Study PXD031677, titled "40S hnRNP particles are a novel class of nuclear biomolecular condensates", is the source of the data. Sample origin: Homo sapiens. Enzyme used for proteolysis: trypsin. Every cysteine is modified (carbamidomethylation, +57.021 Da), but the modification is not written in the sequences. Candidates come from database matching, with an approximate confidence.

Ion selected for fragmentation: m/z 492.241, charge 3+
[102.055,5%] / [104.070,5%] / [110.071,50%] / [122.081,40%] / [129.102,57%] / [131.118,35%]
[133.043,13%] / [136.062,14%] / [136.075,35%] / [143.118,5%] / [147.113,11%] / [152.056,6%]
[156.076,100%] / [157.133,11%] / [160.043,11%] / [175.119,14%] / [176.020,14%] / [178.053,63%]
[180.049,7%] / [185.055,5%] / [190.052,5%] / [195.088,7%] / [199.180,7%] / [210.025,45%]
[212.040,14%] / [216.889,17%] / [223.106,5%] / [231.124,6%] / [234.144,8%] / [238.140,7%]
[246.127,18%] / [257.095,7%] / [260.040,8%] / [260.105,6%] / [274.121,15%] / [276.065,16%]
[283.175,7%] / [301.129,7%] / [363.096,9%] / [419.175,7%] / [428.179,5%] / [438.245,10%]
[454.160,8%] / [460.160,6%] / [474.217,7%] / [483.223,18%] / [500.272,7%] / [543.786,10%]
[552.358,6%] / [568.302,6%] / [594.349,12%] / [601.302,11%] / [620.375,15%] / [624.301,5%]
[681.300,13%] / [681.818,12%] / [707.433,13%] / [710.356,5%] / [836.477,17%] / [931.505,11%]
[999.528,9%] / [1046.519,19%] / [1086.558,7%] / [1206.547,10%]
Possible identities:
#1 LCDSYEIRPGKH (prob. 0.99)
Mods: only the fixed ones | Formula: C63H99N19O20S | Explained intensity: 36% | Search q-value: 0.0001 | Precursor neutral mass: 1473.701 Da | Termini: one end was not made by the enzyme
Explained peaks: 156.076 y1 +H, 438.245 y4 +PGK, 594.349 y5 +R, 707.433 y6 +I, 836.477 y7 +E, 999.528 y8 +Y, 500.272 y8^2, 1086.558 y9 +S, 543.786 y9^2, 601.302 y10^2 +D, 274.121 b2 +LC, 246.127 a2, 283.175 internal PGK, 363.096 internal CDS, 102.055 immonium E, 110.071 immonium H, 133.043 immonium C(cam), 136.075 immonium Y